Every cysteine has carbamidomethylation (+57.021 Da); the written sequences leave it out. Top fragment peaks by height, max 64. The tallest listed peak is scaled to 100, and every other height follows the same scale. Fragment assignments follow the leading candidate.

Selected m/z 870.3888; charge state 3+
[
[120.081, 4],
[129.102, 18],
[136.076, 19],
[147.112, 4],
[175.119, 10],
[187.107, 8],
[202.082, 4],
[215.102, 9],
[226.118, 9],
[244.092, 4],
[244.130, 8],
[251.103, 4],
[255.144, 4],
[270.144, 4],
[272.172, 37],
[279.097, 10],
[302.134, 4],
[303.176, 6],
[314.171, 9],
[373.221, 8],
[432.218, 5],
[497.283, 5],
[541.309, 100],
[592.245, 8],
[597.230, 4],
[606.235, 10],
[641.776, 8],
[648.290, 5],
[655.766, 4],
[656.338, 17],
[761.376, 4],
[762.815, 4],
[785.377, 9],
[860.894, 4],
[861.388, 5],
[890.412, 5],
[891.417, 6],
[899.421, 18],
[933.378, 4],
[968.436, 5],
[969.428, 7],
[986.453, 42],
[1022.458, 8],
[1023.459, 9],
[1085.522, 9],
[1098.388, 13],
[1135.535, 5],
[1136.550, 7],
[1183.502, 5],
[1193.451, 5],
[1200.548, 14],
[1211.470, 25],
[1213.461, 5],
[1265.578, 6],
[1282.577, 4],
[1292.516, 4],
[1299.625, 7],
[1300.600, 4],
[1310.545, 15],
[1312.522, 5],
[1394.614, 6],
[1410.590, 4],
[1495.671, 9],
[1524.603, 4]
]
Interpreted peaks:
175.119 → y1
272.172 → y2
373.221 → y3
541.309 → y5
656.338 → y6
785.377 → y7
899.421 → y8
986.453 → y9
1085.522 → y10
1200.548 → y11
1299.625 → y12
279.097 → b2
1098.388 → b10
1211.470 → b11
606.235 → b11^2
1310.545 → b12
655.766 → b12^2
762.815 → b14^2
255.144 → y2-NH3
968.436 → y9-H2O
969.428 → y9-NH3
1282.577 → y12-NH3
1193.451 → b11-H2O
597.230 → b11-H2O^2
1292.516 → b12-H2O
251.103 → a2
187.107 → int. VS
202.082 → int. SN
215.102 → int. VD
244.092 → int. NE
244.130 → int. DK
270.144 → int. PAT
302.134 → int. DVS
314.171 → int. VVD
136.076 → immonium Y
Potential peptides:
  YDSDGDKSDDLVVDVSNEDPATPR (prob. 99%)
Modifications: none | Chemical formula: C107H165N29O47 | Matched intensity: 72% | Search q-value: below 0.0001 | Order not shown by the fragments: Y1-D2, S3-D10, P20-A21

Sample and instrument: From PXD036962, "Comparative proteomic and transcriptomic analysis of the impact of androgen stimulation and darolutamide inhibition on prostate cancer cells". In terms of species, the sample is from Homo sapiens. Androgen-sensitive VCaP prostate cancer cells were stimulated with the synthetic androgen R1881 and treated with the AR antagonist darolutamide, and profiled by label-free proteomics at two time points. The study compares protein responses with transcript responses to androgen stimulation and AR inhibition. Sample details: strain: VCaP; material: prostate cancer cell line. The protease here was trypsin. Acquisition: HCD on Q Exactive Plus.